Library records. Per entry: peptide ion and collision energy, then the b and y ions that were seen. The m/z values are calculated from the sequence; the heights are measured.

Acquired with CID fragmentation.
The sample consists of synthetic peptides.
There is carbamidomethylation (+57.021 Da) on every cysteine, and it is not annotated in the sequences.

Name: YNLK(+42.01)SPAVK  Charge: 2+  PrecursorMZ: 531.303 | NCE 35
246.181	2	y_2
278.114	69	b_2
317.218	1	y_3
373.198	2	b_6^2
391.198	28	b_3
392.750	29	y_7^2
408.716	8	b_7^2
414.271	25	y_4
449.771	13	y_8^2
501.303	80	y_5
561.303	27	b_4
648.335	9	b_5
671.409	76	y_6
784.493	100	y_7
816.425	3	b_7
898.536	15	y_8
915.493	19	b_8

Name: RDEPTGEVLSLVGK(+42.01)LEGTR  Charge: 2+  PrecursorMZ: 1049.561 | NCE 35
333.188	19	y_3
401.178	26	b_3
462.231	3	y_4
498.231	2	b_4
499.251	2	b_9^2
507.801	1	y_9^2
542.767	3	b_10^2
551.317	1	y_10^2
575.315	9	y_5
599.278	5	b_5
607.859	2	y_11^2
648.843	3	b_12^2
656.300	7	b_6
657.393	3	y_12^2
677.354	2	b_13^2
745.420	8	y_6
750.425	4	y_14^2
785.342	51	b_7
800.949	3	y_15^2
802.442	20	y_7
818.949	3	b_15^2
849.475	3	y_16^2
883.470	5	b_16^2
884.411	16	b_8
901.510	19	y_8
911.981	3	b_17^2
913.997	7	y_17^2
962.505	4	b_18^2
971.510	3	y_18^2
997.495	21	b_9
1014.594	15	y_9
1084.527	14	b_10
1101.626	21	y_10
1197.611	18	b_11
1214.710	22	y_11
1296.679	31	b_12
1313.779	59	y_12
1353.701	12	b_13
1442.821	7	y_13
1499.843	16	y_14
1523.806	16	b_14
1600.891	4	y_15
1636.891	12	b_15
1697.943	100	y_16
1765.933	50	b_16
1822.954	4	b_17
1826.986	55	y_17
1924.002	10	b_18
1942.013	12	y_18

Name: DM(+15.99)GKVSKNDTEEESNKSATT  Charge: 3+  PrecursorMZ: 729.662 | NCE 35
221.113	3	y_2
263.070	4	b_2
320.091	3	b_3
438.716	4	b_8^2
448.186	7	b_4
483.722	4	y_9^2
496.229	19	b_9^2
507.277	5	y_5
547.254	15	b_5
548.244	3	y_10^2
598.768	3	y_11^2
611.274	10	b_11^2
621.320	18	y_6
634.286	10	b_6
675.796	21	b_12^2
708.352	96	y_7
740.317	23	b_13^2
762.381	5	b_7
777.350	3	y_14^2
783.833	10	b_14^2
820.866	12	y_15^2
837.395	21	y_8
840.854	16	b_15^2
870.400	32	y_16^2
876.424	3	b_8
904.902	32	b_16^2
934.448	5	y_17^2
948.418	21	b_17^2
962.958	30	y_18^2
966.437	27	y_9
983.937	100	b_18^2
991.451	5	b_9
1034.460	60	b_19^2
1092.499	1	b_10
1095.480	8	y_10
1196.528	10	y_11
1221.542	3	b_11

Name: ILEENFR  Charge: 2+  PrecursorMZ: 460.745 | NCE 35
227.175	25	b_2
322.187	1	y_2
347.661	1	y_5^2
356.218	4	b_3
404.203	5	y_6^2
436.230	4	y_3
485.261	1	b_4
565.273	13	y_4
694.315	100	y_5
807.400	10	y_6